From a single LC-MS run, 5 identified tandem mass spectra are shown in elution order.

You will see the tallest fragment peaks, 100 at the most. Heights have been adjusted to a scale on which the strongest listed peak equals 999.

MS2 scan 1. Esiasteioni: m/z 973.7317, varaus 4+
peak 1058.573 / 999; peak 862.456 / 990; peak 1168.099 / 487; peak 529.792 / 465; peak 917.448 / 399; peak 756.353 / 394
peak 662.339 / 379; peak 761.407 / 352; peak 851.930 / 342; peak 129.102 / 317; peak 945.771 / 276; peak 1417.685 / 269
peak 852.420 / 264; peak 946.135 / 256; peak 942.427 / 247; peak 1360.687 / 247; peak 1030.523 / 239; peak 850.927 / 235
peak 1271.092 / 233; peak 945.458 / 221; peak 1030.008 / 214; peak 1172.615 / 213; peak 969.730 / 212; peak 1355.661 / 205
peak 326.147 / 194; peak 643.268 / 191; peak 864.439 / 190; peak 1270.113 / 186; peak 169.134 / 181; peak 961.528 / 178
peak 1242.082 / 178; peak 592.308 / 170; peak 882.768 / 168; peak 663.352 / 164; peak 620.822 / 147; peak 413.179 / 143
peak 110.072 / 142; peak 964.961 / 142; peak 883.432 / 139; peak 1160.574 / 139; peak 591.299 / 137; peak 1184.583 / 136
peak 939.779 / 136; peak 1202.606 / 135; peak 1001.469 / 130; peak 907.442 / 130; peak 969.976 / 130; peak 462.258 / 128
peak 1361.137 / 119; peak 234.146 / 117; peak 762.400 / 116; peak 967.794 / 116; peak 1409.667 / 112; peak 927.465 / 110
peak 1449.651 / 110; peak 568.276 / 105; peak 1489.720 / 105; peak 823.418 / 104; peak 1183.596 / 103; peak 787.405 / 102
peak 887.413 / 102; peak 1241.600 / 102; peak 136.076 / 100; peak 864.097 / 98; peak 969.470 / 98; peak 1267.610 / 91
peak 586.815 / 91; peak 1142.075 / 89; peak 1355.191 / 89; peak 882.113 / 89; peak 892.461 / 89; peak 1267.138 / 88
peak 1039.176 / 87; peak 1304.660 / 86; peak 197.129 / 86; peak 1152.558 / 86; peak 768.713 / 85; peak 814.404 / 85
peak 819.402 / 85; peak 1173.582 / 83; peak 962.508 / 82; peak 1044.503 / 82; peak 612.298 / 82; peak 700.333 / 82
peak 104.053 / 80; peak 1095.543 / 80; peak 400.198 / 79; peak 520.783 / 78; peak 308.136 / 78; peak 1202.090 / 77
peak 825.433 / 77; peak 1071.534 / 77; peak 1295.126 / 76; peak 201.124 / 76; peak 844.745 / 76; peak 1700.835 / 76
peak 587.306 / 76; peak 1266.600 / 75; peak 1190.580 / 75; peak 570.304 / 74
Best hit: TSHSTEIWKLGLGYEMPC[+71.0371]KAVEGMNPVTVAEEVSK
Probability correct: 0.90
Source protein: Pyruvate dehydrogenase E1 component subunit alpha (pdhA, F0REB7)
Peak annotations:
104.053 imm. M
110.072 imm. H
129.102 y1-H2O
136.076 imm. Y
169.134 int. PV-CO
197.129 int. PV
201.124 int. VT
234.146 y2
308.136 b3-H2O
326.147 b3
413.179 b4
462.258 y4
520.783 y10-H2O^2
529.792 y10^2
568.276 b15^3
586.815 y11^2
591.299 y5
592.308 b10^2
612.298 b11-NH3^2
620.822 b11^2
643.268 b6
662.339 y6
756.353 b7
761.407 y7
768.713 b20^3
787.405 b14^2
844.745 b22^3
851.930 b15^2
862.456 y8
907.442 b24^3
917.448 b16^2
942.427 b8
945.458 b25^3
961.528 y9
969.470 prec-NH3^4
1030.008 y19^2
1044.503 b28^3
1058.573 y10
1095.543 y20^2
1152.558 b20^2
1160.574 y31^3
1172.615 y11
1183.596 b10
1202.090 b21^2
1241.600 y22^2
1266.600 b22^2
1270.113 y23^2
1295.126 b23^2
1360.687 y13
1417.685 b25^2
1489.720 y14

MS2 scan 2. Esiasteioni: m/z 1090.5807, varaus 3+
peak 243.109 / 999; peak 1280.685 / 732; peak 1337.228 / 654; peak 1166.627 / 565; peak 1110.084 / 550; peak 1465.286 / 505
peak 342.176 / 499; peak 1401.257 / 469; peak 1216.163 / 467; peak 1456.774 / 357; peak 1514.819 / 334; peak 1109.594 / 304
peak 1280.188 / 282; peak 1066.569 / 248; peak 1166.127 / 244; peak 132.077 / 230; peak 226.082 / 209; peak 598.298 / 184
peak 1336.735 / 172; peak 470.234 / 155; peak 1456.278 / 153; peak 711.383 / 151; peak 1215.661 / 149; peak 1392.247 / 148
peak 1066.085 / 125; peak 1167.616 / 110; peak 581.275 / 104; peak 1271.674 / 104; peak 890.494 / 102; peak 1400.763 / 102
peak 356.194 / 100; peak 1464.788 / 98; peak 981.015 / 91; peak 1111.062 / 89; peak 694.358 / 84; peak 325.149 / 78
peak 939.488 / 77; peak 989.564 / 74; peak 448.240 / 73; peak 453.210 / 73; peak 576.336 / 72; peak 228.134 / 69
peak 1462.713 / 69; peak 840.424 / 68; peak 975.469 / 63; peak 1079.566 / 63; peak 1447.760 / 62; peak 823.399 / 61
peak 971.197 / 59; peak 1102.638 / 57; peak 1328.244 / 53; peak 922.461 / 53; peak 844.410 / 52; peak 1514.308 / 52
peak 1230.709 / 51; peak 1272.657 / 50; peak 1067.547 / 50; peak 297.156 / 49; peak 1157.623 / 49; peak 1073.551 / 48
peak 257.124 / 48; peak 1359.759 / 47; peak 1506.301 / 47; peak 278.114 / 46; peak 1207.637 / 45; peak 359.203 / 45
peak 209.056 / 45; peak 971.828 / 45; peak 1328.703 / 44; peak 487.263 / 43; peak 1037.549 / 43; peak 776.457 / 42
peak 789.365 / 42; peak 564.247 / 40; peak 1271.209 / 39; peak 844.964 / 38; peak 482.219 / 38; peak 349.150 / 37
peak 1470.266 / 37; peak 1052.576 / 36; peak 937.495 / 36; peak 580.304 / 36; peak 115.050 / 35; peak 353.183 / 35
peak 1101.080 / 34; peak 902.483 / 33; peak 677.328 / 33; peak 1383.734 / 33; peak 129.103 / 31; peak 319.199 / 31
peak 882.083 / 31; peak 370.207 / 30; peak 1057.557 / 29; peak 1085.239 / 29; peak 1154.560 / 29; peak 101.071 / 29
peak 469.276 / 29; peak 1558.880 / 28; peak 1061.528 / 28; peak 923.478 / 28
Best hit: NQVQQLEVISGLSADEAKEQLVNSLKETAK
Probability correct: 0.99
Bond coverage: 22 of 29
Source protein: Ribonuclease Y (rny, F0RFB2)
Peak annotations:
101.071 imm. Q
129.103 y1-H2O
226.082 b2-NH3
228.134 int. QV
243.109 b2
257.124 int. QQ
319.199 y3
325.149 b3-NH3
342.176 b3
356.194 int. QVQ
370.207 int. QQL
448.240 y4
453.210 b4-NH3
469.276 int. VQQL
470.234 b4
576.336 y5
581.275 b5-NH3
598.298 b5
694.358 b6-NH3
711.383 b6
776.457 y7
823.399 b7-NH3
840.424 b7
890.494 y8
922.461 b8-NH3
937.495 y17^2
939.488 b8
981.015 y18^2
989.564 y9
1037.549 y19^2
1052.576 b9
1057.557 y20-NH3^2
1066.085 y20^2
1101.080 y21-NH3^2
1102.638 y10
1109.594 y21^2
1157.623 y22-NH3^2
1166.127 y22^2
1166.627 y22^2+i
1215.661 y23^2
1230.709 y11
1271.674 y24-NH3^2
1280.188 y24^2
1280.685 y24^2+i
1336.735 y25^2
1359.759 y12
1392.247 y26-NH3^2
1400.763 y26^2
1456.278 y27-NH3^2
1456.774 y27-NH3^2+i
1464.788 y27^2
1514.308 y28^2
1558.880 y14

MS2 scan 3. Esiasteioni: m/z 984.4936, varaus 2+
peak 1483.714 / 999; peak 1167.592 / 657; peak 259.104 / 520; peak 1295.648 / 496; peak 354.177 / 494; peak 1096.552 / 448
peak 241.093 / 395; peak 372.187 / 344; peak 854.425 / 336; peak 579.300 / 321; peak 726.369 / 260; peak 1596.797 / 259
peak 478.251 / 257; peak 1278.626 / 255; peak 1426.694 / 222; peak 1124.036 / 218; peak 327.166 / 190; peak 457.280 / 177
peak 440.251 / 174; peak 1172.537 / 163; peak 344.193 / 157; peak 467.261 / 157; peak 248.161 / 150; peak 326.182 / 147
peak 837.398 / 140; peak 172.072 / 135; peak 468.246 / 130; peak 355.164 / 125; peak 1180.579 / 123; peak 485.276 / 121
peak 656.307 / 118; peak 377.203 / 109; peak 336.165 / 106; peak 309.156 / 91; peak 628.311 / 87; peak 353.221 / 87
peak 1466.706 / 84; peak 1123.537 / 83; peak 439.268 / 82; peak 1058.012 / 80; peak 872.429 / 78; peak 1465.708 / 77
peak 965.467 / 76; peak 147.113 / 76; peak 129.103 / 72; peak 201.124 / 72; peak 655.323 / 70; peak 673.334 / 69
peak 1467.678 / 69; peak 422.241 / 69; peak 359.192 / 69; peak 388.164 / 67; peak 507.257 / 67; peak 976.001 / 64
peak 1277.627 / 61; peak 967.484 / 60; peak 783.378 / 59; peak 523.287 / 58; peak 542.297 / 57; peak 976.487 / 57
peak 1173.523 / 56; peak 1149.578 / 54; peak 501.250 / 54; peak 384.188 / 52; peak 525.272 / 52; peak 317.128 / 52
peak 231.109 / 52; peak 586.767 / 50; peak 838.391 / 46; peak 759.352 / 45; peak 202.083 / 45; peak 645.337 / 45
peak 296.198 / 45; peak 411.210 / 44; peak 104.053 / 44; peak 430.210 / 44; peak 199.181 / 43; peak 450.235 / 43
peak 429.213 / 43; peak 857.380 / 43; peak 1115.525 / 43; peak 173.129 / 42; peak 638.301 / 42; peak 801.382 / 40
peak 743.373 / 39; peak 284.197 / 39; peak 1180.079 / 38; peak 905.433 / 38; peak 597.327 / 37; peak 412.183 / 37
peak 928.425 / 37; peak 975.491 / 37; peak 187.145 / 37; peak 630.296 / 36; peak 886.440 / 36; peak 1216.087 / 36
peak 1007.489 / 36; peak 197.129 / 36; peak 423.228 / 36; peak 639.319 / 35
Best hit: GNSLLGMQALEQFTTETK
Probability correct: 0.99
Bond coverage: 15 of 17
Source protein: Glutaminase (glsA, F0RHL5)
Peak annotations:
104.053 imm. M
129.103 y1-H2O
147.113 y1
172.072 b2
173.129 int. SL-CO
201.124 int. SL
202.083 int. NS
231.109 a3
241.093 b3-H2O
248.161 y2
259.104 b3
284.197 int. LLG
317.128 int. GMQ
344.193 a4
354.177 b4-H2O
355.164 b4-NH3
359.192 y3-H2O
372.187 b4
377.203 y3
388.164 int. GMQA
430.210 int. LGMQ
457.280 a5
467.261 b5-H2O
468.246 b5-NH3
478.251 y4
485.276 b5
525.272 b6-NH3
542.297 b6
579.300 y5
639.319 y11-H2O^2
645.337 a7
655.323 b7-H2O
656.307 b7-NH3
673.334 b7
726.369 y6
783.378 b8-H2O
837.398 y7-NH3
854.425 y7
872.429 b9
965.467 y8-H2O
975.491 prec-H2O^2
1096.552 y9
1149.578 y10-H2O
1167.592 y10
1277.627 y11-H2O
1278.626 y11-NH3
1295.648 y11
1426.694 y12
1465.708 y13-H2O
1466.706 y13-H2O+i
1483.714 y13
1596.797 y14

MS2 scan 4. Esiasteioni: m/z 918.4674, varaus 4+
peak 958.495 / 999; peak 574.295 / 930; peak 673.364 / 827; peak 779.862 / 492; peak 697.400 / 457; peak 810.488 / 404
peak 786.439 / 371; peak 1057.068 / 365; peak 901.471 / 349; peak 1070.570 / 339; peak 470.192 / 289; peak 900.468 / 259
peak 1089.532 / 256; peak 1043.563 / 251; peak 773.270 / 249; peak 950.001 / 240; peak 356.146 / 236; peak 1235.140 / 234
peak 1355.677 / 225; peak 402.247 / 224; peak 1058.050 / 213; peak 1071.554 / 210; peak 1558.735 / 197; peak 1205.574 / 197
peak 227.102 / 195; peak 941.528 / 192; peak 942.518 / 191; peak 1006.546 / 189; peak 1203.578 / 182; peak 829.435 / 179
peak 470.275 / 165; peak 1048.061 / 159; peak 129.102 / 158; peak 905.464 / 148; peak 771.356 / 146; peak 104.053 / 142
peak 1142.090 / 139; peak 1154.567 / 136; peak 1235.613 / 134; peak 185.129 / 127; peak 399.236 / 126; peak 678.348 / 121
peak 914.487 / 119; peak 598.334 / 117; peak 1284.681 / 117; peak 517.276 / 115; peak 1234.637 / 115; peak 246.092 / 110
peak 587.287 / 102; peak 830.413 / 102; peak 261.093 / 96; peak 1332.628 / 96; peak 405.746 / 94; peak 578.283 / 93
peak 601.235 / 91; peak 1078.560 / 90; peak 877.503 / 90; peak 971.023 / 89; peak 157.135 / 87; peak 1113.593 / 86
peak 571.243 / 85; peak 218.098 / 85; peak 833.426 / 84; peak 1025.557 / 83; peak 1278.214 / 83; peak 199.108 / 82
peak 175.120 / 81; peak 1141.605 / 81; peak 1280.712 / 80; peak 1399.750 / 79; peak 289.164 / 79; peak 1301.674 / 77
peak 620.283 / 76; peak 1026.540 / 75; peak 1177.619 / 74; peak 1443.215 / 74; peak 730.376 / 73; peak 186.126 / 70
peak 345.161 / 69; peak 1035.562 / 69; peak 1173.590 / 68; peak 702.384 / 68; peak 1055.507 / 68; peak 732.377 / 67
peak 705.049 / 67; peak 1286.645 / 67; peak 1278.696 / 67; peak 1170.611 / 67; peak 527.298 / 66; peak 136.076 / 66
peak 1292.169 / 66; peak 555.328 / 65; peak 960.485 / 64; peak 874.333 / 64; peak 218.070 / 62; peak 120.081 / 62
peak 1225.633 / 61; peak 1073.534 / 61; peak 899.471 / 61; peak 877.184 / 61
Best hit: AAGKAAGAVIMEPIMKMEVLTPEENMGDIVGDLNR
Probability correct: 0.99
Bond coverage: 25 of 34
Source protein: Elongation factor G (fusA, F0REZ0)
Peak annotations:
104.053 imm. M
175.120 y1
186.126 int. GK
199.108 int. TP
218.098 int. NM-CO
227.102 int. EP
246.092 int. NM
261.093 int. ME
289.164 y2
356.146 int. PEE
399.236 b5
402.247 y3
405.746 b10^2
470.192 int. PEEN
470.275 b6
517.276 y4
527.298 b7
574.295 y5
598.334 b8
601.235 int. PEENM
673.364 y6
697.400 b9
705.049 b21^3
771.356 y14-NH3^2
779.862 y14^2
786.439 y7
810.488 b10
900.468 b18^2
901.471 y8
941.528 b11
950.001 b19^2
958.495 y9
1006.546 b20^2
1048.061 b21-H2O^2
1057.068 b21^2
1070.570 b12
1089.532 y10
1203.578 y11
1225.633 b24-H2O^2
1234.637 b24^2
1235.140 b24^2+i
1280.712 b14
1332.628 y12
1443.215 b28^2
1558.735 y14

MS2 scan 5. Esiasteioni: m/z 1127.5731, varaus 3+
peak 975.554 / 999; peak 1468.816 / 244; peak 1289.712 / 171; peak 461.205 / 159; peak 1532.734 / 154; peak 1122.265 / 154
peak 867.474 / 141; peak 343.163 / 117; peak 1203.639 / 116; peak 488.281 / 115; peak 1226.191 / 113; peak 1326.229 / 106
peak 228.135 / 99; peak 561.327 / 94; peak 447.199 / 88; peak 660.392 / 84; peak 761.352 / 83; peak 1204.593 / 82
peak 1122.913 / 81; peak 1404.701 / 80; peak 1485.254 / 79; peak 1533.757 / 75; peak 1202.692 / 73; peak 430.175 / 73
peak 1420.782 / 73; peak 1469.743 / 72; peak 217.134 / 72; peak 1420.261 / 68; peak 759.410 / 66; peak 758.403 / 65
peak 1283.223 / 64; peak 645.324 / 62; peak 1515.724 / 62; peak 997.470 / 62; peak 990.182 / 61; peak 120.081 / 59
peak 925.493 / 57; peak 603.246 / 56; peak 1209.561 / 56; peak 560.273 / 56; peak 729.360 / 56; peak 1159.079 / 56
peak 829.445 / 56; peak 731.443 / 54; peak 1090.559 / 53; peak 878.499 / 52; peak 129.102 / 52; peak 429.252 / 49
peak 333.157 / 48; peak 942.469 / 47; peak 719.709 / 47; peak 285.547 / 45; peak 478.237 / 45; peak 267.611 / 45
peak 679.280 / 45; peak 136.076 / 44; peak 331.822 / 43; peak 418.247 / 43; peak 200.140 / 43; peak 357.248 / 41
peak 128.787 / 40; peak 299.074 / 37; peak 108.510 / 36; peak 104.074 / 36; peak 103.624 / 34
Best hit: LNDYNLAYVHLSEPFTDVSNIPFAVTEIAK
Probability correct: 0.90
Bond coverage: 10 of 29
Source protein: 12-oxophytodienoate reductase (Celly_2878, F0RBP5)
Peak annotations:
120.081 imm. F
129.102 y1-H2O
136.076 imm. Y
200.140 a2
228.135 b2
343.163 b3
429.252 int. IPFA
461.205 int. SEPF
488.281 y9^2
560.273 int. PFTDV
561.327 y5
603.246 b5-NH3
645.324 int. PFAVTE
660.392 y6
731.443 y7
867.474 y16-H2O^2
878.499 y8
975.554 y9
1202.692 y11
1289.712 y12
1515.724 b13-NH3
1532.734 b13

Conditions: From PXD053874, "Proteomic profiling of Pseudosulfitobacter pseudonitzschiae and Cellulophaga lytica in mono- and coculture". Species listed for the study: Cellulophaga lytica and Pseudosulfitobacter pseudonitzschiae. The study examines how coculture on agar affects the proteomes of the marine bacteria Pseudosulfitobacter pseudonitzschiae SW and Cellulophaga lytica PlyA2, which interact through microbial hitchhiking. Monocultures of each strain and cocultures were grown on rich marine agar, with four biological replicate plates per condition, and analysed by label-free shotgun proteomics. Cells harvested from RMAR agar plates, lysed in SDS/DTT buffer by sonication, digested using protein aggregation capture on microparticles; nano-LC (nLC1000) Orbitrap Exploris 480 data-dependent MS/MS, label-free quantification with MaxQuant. The sample: material: cells from agar colonies; medium: RMAR agar (1.2% agar). enzyme=trypsin. The fragmentation method was HCD, and the measurements were made on Orbitrap Exploris 480.